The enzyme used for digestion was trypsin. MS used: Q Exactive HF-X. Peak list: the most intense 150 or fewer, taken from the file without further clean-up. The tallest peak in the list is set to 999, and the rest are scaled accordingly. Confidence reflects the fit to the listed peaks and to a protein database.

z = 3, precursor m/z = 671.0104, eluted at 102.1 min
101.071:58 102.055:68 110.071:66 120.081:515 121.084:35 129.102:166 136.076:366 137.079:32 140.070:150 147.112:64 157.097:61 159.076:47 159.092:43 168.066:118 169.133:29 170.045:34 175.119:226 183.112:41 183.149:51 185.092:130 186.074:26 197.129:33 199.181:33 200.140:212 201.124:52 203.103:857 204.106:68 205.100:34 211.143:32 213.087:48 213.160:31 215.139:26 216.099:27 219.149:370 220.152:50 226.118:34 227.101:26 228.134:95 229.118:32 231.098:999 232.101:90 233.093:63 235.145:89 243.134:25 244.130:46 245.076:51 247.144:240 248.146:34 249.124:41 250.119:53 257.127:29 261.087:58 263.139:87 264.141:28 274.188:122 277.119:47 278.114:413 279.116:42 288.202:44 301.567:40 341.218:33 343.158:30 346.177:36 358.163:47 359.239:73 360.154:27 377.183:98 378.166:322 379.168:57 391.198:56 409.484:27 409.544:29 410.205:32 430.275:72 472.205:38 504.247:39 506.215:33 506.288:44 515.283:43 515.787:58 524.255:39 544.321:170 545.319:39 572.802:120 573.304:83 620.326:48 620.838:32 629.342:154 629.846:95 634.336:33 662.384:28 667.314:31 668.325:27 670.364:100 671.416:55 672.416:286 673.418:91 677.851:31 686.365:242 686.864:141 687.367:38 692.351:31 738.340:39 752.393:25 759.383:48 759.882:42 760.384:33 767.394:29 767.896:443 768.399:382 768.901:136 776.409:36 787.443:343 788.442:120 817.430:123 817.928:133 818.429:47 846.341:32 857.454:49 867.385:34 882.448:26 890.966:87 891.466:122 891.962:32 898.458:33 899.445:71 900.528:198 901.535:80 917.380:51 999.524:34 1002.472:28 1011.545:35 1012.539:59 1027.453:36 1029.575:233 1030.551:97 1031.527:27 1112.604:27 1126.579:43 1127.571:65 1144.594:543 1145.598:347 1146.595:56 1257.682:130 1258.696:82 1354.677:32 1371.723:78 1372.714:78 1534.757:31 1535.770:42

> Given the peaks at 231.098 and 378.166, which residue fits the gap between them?
Gap 147.068: phenylalanine (F), residue mass 147.068.

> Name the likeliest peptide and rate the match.
  TEFVYNIDEIDKNAAIR - 99%

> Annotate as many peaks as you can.
mz,ion
102.055,immonium E
120.081,immonium F
121.084,immonium F M+1
136.076,immonium Y
137.079,immonium Y M+1
175.119,y1
200.140,int. NI-CO
201.124,int. ID-CO
203.103,a2
204.106,a2 M+1
213.087,b2-H2O
215.139,int. EI-CO
219.149,int. FV-CO
220.152,int. FV-CO M+1
228.134,int. NI
229.118,int. ID
231.098,b2
232.101,b2 M+1
235.145,int. VY-CO
243.134,int. EI
244.130,int. DK
245.076,int. DE
247.144,int. FV
248.146,int. FV M+1
249.124,int. EF-CO
250.119,int. YN-CO
257.127,int. NAA
263.139,int. VY
264.141,int. VY M+1
277.119,int. EF
278.114,int. YN
279.116,int. YN M+1
288.202,y2
358.163,int. IDE
359.239,y3
360.154,b3-H2O
377.183,int. VYN
378.166,b3
379.168,b3 M+1
391.198,int. YNI
410.205,int. FVY
430.275,y4
472.205,int. NIDE
506.288,y9-H2O^2+
515.283,y9^2+
524.255,int. FVYN
544.321,y5
545.319,y5 M+1
572.802,y10^2+
573.304,y10^2+ M+1
629.342,y11^2+
629.846,y11^2+ M+1
677.851,y12-NH3^2+
686.365,y12^2+
686.864,y12^2+ M+1
687.367,y12^2+ M+2
759.383,y13-NH3^2+
759.882,y13-NH3^2+ M+1
760.384,y13-NH3^2+ M+2
767.896,y13^2+
768.399,y13^2+ M+1
768.901,y13^2+ M+2
787.443,y7
788.442,y7 M+1
817.430,y14^2+
817.928,y14^2+ M+1
818.429,y14^2+ M+2
882.448,y15-NH3^2+
890.966,y15^2+
891.466,y15^2+ M+1
891.962,y15^2+ M+2
900.528,y8
901.535,y8 M+1
1012.539,y9-NH3
1029.575,y9
1126.579,y10-H2O
1127.571,y10-NH3
1144.594,y10
1145.598,y10 M+1
1146.595,y10 M+2
1257.682,y11
1371.723,y12
1372.714,y12 M+1